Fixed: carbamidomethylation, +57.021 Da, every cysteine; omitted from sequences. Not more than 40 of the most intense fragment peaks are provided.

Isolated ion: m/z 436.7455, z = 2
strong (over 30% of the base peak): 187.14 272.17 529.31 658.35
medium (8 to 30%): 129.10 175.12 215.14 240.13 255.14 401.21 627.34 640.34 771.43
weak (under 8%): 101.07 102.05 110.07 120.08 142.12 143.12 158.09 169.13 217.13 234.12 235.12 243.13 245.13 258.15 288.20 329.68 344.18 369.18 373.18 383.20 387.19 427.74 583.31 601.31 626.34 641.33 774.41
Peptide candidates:
- TLEKEPR | confident, 99%
Calculated monoisotopic mass: 871.4763 Da | Mass error: +0.1 ppm | Observed mass: 871.476 Da
Ion assignments: 102.05 is Imm-E, 158.09 is y1-NH3, 175.12 is y1, 187.14 is a2, 215.14 is b2, 243.13 is int. LE, 255.14 is y2-NH3, 272.17 is y2, 329.68 is y5^2+, 344.18 is b3, 369.18 is int. EKE-H2O, 383.20 is y3-H2O, 387.19 is int. EKE, 401.21 is y3, 427.74 is parent-H2O^2+, 529.31 is y4, 583.31 is b5-H2O, 601.31 is b5, 640.34 is y5-H2O, 641.33 is y5-NH3, 658.35 is y5, 771.43 is y6

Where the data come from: The protein sample was treated with trypsin for digestion. Tandem mass spectra were obtained on Orbitrap Fusion Lumos.